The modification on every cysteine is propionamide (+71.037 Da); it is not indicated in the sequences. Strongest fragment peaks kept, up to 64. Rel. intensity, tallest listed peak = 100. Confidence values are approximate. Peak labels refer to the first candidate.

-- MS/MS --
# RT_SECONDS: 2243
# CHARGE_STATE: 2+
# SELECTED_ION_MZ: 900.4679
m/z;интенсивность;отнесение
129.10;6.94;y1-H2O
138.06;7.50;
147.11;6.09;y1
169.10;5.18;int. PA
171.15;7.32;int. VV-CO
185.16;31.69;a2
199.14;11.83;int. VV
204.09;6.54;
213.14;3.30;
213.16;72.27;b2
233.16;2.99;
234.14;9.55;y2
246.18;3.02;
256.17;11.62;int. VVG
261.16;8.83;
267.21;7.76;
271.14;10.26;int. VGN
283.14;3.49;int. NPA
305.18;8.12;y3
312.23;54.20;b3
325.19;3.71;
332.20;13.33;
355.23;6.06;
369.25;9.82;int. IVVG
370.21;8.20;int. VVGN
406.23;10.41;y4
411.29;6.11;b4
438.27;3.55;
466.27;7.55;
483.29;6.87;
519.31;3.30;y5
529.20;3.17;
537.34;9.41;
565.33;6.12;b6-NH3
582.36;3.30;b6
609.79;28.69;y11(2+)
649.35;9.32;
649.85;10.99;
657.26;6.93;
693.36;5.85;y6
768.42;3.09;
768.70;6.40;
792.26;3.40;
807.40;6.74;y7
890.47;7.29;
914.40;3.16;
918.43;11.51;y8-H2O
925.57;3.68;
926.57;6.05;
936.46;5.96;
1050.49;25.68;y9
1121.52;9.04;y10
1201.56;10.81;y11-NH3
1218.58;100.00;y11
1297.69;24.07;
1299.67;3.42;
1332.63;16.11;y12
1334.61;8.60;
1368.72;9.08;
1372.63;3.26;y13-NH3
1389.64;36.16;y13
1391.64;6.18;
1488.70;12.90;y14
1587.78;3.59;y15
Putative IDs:
* VIVVGNPANT[+27.9949]NCLTASK (0.90)
PTMs: formylation on T10
Chemical formula: C76H130N22O26S
Monoisotopic mass: 1798.9247 Da
Precursor mass error: -1.9 ppm
Share of listed intensity explained: 72%
Neutral mass: 1798.921 Da

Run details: The sample was prepared from Homo sapiens. Conditions of this sample: material: brain tissue, Brodmann area 39; extract: sarkosyl-insoluble fraction; clinical group: progressive supranuclear palsy. Cleaved with trypsin. Data were collected with HCD fragmentation on Q Exactive HF.